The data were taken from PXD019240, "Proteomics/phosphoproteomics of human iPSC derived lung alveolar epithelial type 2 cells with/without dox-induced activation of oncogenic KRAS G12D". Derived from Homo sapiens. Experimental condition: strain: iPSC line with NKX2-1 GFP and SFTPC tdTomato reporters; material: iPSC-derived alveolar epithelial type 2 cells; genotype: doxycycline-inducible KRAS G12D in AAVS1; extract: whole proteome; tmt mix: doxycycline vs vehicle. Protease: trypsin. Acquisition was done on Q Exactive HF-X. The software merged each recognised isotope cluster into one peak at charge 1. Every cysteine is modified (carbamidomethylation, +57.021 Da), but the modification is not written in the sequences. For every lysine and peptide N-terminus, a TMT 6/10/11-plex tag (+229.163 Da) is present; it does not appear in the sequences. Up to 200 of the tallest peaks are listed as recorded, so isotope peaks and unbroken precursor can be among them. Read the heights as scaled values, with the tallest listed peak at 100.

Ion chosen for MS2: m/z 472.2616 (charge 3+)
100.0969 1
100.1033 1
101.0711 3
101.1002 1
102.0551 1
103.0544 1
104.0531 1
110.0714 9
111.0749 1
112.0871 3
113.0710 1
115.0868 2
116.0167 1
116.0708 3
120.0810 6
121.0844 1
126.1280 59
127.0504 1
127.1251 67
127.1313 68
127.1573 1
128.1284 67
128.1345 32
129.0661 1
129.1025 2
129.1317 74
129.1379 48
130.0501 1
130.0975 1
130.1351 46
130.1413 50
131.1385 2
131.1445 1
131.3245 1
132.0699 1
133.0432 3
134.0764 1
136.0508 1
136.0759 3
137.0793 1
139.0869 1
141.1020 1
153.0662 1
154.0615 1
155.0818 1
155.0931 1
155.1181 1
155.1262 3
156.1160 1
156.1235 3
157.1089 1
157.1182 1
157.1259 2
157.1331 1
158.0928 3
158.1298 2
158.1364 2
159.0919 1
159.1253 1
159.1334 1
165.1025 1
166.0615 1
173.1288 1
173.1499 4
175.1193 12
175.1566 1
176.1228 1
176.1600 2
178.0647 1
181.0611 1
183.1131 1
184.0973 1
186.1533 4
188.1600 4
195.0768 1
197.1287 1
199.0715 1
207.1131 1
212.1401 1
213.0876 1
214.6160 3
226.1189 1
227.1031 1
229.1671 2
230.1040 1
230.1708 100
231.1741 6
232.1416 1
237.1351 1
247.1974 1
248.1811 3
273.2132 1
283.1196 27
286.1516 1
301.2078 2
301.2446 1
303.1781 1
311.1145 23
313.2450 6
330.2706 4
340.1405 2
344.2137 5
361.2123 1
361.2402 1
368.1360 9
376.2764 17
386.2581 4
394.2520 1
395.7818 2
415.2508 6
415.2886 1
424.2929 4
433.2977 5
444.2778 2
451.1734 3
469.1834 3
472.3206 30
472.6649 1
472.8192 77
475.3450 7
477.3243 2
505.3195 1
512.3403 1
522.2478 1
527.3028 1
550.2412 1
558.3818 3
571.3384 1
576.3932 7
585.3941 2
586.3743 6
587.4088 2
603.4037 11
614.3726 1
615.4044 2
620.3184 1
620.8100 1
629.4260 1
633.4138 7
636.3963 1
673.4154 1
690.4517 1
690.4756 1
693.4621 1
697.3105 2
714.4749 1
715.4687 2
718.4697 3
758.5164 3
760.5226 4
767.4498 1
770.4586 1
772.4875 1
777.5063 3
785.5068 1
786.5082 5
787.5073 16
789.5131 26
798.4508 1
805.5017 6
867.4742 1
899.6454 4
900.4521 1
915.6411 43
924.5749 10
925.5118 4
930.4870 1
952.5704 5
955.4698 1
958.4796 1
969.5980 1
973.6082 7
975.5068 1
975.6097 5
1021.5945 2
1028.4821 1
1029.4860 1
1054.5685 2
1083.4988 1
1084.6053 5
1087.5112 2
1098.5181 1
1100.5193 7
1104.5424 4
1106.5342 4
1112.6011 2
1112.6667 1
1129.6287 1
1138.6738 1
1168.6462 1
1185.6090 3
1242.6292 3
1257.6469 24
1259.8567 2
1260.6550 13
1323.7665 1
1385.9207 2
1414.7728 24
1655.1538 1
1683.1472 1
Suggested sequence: MKSFCQR - 90%
PTMs: only the fixed ones | Molecular formula: C55[13C]8H105N15[15N]2O15S2 | Share of listed intensity explained: 56% | Bonds covered: 6 of 6 | Protein's organism: Homo sapiens | Stretches of unproven order: none
Labelled peaks: 175.1193 = y1, 303.1781 = y2, 697.3105 = y5, 1054.5685 = y6, 361.2123 = b1, 718.4697 = b2, 805.5017 = b3, 952.5704 = b4, 1112.6011 = b5, 157.1089 = y1-18, 158.0928 = y1-17, 286.1516 = y2-17, 394.2520 = b3-18^2+, 690.4756 = a2, 777.5063 = a3, 924.5749 = a4, 1084.6053 = a5, 1414.7728 = prec, 101.0711 = immonium Q, 104.0531 = immonium M, 112.0871 = immonium R-17, 120.0810 = immonium F, 133.0432 = immonium C(cam), 230.1708 = whole tag, 126.1280 = tag reporter, 127.1251 = tag reporter, 127.1313 = tag reporter, 128.1284 = tag reporter, 128.1345 = tag reporter, 129.1317 = tag reporter, 129.1379 = tag reporter, 130.1351 = tag reporter, 130.1413 = tag reporter, 131.1385 = tag reporter, 131.1445 = tag reporter, 121.0844 = immonium F isotope, 176.1228 = y1 isotope, 231.1741 = whole tag isotope